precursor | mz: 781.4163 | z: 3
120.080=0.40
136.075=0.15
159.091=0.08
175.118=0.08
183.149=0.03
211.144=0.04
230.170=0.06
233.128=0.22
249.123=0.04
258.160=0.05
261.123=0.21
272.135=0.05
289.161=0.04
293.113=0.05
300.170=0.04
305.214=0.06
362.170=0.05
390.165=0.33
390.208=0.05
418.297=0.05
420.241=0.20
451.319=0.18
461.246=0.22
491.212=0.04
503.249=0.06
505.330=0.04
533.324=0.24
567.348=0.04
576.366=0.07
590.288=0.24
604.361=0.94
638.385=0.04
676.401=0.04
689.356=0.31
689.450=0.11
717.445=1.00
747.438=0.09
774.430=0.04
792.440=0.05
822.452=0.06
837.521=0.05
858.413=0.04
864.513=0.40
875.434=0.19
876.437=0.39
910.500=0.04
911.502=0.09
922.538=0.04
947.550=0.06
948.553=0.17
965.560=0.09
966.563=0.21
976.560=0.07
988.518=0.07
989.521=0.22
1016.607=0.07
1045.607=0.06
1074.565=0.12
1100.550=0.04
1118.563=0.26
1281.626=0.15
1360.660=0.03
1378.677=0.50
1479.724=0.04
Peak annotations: 175.12: y1 +R, 289.16: y2 +N, 390.21: y3 +T, 461.25: y4 +A, 590.29: y5 +E, 689.36: y6 +V, 875.43: y7 +W, 988.52: y8 +I, 420.24: b1 +[+304.2071]-D, 533.32: b2 +L, 604.36: b3 +A, 717.45: b4 +L, 864.51: b5 +F, 965.56: b6 +T, 272.14: y2-NH3, 858.41: y7-NH3, 1360.66: y11-NH3, 947.55: b6-H2O, 505.33: a2, 576.37: a3, 689.45: a4, 233.13: int(PY-CO), 249.12: int(FT), 261.12: int(PY), 293.11: int(YE), 300.17: int(IW), 362.17: int(TPY), 390.17: int(PYE), 491.21: int(TPYE), 503.25: int(PYEI), 120.08: Imm-F, 136.08: Imm-Y, 159.09: Imm-W, 305.21: tag ion
Candidate sequences:
1. [+304.2071]-DLALFTPYEIWVEATNR	99%
Modified residues: a TMTpro tag on the N-terminus | Elemental formula: C103[13C]7H165N23[15N]2O31 | Error: -0.3 ppm | Share of listed intensity explained: 66% | Backbone bonds with an ion: 14 of 16 | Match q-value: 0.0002 | Source protein: Cytokine receptor-like factor 1 (Crlf1, Q9JM58) | Residues: 203-219 | Measured neutral mass: 2341.227 Da

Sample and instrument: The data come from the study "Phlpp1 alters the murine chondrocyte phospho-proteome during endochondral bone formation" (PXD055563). The origin of the sample is Mus musculus. Experimental condition: material: chondrocytes; extract: total protein (unenriched); fraction: 11. Digestion of the proteins employed trypsin. The mass spectrometer used for acquisition was Orbitrap Fusion Lumos.